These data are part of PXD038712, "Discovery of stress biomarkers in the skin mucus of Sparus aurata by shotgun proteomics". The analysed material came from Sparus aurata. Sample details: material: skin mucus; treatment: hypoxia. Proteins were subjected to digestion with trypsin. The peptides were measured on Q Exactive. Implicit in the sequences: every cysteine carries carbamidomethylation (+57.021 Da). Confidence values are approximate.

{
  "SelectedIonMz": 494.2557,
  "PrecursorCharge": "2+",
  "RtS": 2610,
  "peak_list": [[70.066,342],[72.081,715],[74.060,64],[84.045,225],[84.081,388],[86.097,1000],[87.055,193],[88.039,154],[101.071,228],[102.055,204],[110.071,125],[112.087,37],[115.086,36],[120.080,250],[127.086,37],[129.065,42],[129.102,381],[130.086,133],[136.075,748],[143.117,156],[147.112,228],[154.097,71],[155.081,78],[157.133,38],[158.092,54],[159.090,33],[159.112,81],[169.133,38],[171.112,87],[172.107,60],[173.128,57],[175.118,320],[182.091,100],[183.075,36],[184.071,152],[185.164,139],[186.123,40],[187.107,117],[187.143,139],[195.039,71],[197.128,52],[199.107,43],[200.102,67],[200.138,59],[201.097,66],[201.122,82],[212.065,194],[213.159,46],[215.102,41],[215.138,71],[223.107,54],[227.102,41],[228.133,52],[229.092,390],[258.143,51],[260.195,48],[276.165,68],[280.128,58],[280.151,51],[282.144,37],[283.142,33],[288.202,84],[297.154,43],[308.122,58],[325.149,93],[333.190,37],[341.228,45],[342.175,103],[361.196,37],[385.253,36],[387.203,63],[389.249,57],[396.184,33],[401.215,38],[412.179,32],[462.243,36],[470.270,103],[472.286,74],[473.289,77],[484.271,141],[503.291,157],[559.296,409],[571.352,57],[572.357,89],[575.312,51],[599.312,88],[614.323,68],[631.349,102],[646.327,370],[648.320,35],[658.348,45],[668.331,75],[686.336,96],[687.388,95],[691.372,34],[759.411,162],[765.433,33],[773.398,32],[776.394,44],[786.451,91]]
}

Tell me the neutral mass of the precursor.
986.497 Da = 2 × (m/z − 1.00728).

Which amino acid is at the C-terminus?
Arginine, written R.

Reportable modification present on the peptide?
No, none.

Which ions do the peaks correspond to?
y1+ +R	175.118
y2+ +W	361.196
y3+ +T	462.243
y4+ +P	559.296
y4++	280.151
y5+ +S	646.327
y6+ +L	759.411
b2+ +NN	229.092
b3+ +L	342.175
y1-NH3+	158.092
b2-NH3+	212.065
b3-NH3+	325.149
b4-NH3+	412.179
a1+	87.055
a2+	201.097
immonium P	70.066
immonium T	74.060
immonium L/I	86.097
immonium R-NH3	112.087
immonium W	159.090

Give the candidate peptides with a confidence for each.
{"NNLSPTWR": "99%"}

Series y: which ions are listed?
y1, y2, y3, y4, y5 and y6.